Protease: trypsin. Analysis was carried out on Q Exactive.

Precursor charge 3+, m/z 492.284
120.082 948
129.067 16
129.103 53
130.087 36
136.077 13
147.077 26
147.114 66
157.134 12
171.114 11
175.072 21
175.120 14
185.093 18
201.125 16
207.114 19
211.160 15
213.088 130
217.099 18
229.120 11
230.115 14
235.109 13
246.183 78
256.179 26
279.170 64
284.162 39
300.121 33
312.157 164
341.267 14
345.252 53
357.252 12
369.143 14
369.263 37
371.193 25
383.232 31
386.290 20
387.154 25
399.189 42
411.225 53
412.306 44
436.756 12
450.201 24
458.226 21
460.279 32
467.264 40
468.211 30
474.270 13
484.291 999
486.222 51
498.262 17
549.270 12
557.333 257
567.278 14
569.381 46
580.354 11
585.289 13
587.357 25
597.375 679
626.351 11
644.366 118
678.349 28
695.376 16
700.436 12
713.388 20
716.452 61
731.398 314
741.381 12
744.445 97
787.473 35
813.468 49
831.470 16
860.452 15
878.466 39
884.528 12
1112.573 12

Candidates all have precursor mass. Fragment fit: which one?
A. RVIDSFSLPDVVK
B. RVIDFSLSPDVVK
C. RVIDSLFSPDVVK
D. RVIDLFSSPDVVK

Candidate D. Matched b and y fragment ions: 9 for A, 11 for B, 11 for C and 15 for D.

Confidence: 99%
Annotated peaks:
120.08,immonium F
129.10,y1-18
130.09,y1-17
147.08,int SS-28
147.11,y1
175.07,int SS
185.09,int SP
201.13,int ID-28
207.11,int FS-28
213.09,int PD
217.10,int FS-18
229.12,int ID
235.11,int FS
246.18,y2
256.18,b2
279.17,y5^2
300.12,int SPD
312.16,int PDV
341.27,a3
345.25,y3
369.26,b3
387.15,int SSPD
399.19,int SPDV
411.23,int PDVV
460.28,y4
467.26,b4-17
484.29,b4
557.33,y5
569.38,a5
580.35,b5-17
597.38,b5
626.35,y6-18
644.37,y6
713.39,y7-18
716.45,a6
731.40,y7
744.45,b6
813.47,b7-18
831.47,b7
860.45,y8-18
878.47,y8
1112.57,b10-18